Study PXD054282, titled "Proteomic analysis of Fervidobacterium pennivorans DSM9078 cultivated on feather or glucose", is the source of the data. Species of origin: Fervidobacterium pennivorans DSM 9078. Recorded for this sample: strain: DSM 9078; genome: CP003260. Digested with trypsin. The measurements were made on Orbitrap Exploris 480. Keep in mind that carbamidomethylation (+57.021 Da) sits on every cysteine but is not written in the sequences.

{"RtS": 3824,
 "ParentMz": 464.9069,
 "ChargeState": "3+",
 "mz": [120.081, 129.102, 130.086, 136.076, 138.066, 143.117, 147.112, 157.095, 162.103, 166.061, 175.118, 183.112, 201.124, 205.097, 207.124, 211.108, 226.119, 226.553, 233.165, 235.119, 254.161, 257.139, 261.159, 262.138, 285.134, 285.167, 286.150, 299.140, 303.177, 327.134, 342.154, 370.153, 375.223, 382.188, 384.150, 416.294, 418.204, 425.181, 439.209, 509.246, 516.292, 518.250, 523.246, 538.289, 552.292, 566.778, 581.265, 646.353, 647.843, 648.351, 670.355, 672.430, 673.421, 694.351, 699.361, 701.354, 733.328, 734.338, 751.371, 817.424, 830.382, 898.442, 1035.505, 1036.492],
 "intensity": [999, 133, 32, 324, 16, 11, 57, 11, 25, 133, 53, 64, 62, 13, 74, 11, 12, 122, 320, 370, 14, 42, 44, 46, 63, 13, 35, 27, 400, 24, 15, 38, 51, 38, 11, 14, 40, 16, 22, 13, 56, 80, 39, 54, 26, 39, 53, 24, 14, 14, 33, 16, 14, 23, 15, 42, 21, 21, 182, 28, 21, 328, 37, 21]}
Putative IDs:
* FLPHFGIYDQR (0.99)
Mods: none; Molecular formula: C67H93N17O16; Error: +0.2 ppm; Share of listed intensity explained: 74%; Cleavages seen: 9 of 10; Species: Fervidobacterium pennivorans; Residues whose order the peaks leave open: F1-L2
Peak labels:
y1: 175.118
y2: 303.177
y3: 418.204
y4: 581.265
y5: 694.351
y6: 751.371
y7: 898.442
y8: 1035.505
y8^2: 518.250
y9^2: 566.778
b2: 261.159
b6: 699.361
y2-H2O: 285.167
y2-NH3: 286.150
y6-NH3: 734.338
y8-H2O^2: 509.246
a2: 233.165
int. FG: 205.097
int. PH-CO: 207.124
int. PH: 235.119
int. HF-CO: 257.139
int. HF: 285.134
int. HFG: 342.154
int. PHF: 382.188
int. PHFG: 439.209
int. PHFGI: 552.292
imm(F): 120.081
imm(Y): 136.076